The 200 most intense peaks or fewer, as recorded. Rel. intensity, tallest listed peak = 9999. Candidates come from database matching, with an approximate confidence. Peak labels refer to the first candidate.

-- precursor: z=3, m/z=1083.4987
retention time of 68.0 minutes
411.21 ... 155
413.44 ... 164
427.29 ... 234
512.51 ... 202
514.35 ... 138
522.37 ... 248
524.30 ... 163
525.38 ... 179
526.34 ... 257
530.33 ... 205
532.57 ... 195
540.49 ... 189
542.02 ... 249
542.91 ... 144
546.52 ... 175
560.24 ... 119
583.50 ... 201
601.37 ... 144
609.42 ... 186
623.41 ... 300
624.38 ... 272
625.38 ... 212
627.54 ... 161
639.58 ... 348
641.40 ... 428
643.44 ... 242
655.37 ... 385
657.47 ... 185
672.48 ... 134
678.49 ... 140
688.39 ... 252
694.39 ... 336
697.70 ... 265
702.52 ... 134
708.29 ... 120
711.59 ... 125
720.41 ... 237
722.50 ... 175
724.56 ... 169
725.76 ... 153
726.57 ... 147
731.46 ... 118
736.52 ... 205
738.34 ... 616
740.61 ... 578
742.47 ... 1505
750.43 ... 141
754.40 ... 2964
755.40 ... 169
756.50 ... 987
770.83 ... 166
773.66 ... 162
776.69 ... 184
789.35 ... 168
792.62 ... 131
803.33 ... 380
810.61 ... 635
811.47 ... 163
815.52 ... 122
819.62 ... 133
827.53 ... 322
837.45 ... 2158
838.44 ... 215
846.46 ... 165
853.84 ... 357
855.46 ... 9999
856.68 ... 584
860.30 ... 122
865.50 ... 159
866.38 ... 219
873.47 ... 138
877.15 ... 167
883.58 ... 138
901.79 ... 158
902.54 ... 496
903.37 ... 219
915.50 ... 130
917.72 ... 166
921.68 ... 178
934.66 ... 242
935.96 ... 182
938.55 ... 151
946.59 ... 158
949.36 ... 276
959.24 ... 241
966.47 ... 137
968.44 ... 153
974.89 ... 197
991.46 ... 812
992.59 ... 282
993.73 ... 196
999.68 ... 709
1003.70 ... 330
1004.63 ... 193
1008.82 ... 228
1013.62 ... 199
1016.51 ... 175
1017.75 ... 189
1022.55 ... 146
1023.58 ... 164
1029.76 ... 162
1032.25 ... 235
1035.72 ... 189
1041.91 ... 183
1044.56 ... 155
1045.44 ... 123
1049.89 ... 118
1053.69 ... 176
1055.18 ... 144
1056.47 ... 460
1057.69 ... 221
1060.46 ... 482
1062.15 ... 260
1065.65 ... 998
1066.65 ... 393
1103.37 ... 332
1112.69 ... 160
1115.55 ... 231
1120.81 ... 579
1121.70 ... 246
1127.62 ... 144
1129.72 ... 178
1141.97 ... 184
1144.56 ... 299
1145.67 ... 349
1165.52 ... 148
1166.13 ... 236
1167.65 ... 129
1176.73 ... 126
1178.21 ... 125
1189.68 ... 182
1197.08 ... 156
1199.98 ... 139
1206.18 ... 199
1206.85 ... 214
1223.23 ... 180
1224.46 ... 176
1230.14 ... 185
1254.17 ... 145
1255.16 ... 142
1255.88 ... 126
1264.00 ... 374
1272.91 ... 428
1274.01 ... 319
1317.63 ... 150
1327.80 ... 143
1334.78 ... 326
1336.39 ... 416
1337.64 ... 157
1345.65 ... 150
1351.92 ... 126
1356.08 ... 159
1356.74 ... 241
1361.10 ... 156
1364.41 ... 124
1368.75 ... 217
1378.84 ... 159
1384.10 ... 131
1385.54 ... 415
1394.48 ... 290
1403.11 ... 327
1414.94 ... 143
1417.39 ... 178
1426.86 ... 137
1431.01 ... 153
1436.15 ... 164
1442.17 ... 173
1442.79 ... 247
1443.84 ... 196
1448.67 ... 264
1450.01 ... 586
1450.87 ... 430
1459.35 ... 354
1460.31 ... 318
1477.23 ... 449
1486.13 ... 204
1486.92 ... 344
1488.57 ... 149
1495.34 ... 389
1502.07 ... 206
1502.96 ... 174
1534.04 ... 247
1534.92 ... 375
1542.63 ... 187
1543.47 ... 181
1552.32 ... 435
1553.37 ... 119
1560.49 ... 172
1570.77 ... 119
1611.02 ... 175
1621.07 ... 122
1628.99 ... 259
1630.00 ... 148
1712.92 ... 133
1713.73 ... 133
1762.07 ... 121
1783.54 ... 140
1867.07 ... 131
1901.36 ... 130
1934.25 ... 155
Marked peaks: 427.29 (y4-H2O), 902.54 (b8), 903.37 (b8 isotope), 991.46 (y9), 992.59 (y9 isotope), 1144.56 (b10), 1334.78 (y12), 1368.75 (b12-NH3), 1448.67 (y13), 1459.35 (b26^2+), 1628.99 (b14), 1630.00 (b14 isotope)
Possible sequences:
* MSDLLQDVNQQLDQTANTLESTDQDIANQ (prob. 90%)
PTMs: none
Molecular formula: C131H214N38O56S
Precursor mass error: -1.3 ppm
Organism: Bacillus subtilis
Measured neutral mass: 3247.474 Da
Cleavage: one end was not made by the enzyme

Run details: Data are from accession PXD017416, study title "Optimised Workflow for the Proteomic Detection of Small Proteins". The sample comes from Bacillus subtilis subsp. subtilis str. 168. Recorded for this sample: strain: 168 trp+; material: cells (intracellular proteins); extract: Lys-C digest; method: LTQ Orbitrap Elite, CID. Fragmentation by CID. Fragment masses are of low resolution, good to about 0.5 m/z.